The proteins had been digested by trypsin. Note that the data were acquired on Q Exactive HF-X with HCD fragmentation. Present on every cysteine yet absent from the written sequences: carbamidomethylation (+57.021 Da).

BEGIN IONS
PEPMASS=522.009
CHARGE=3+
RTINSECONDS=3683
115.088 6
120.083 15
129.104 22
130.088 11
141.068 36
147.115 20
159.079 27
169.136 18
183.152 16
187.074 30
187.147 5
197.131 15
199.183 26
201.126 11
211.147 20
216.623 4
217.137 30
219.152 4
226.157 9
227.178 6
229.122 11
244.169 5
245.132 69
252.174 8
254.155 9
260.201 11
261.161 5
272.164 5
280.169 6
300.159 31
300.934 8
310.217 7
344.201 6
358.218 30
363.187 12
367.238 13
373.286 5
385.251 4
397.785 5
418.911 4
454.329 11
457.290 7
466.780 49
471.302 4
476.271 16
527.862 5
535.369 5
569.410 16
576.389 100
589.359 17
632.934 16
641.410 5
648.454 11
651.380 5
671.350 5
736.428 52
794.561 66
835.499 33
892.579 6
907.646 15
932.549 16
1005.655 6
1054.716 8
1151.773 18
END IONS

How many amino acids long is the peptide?
The peptide is 14 residues long.

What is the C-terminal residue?
K = lysine.

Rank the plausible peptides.
  ADLIPFLPKPVLLK, very high, 99%

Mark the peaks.
Imm-F	120.083
y(1)-H2O	129.104
y(1)-NH3	130.088
y(1)	147.115
a(2)	159.079
b(2)	187.074
y(3)^2	187.147
y(2)	260.201
a(3)	272.164
b(3)	300.159
int(PVL)	310.217
int(IPF)	358.218
y(3)	373.286
y(7)^2	397.785
y(8)^2	454.329
int(LIPF)	471.302
y(9)^2	527.862
int(PKPVL)	535.369
y(5)	569.410
y(10)^2	576.389
y(11)^2	632.934
int(PKPVLL)	648.454
y(7)	794.561
y(8)	907.646
y(9)	1054.716
y(10)	1151.773

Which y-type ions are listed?
y1, y2, y3, y5, y7, y8, y9, y10 and y11.

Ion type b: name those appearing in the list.
b2 and b3.

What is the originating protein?
Probable glycine dehydrogenase (decarboxylating) subunit 2 (gcvPB, A0A2X0QD22, Brochothrix thermosphacta), residues 293 to 306.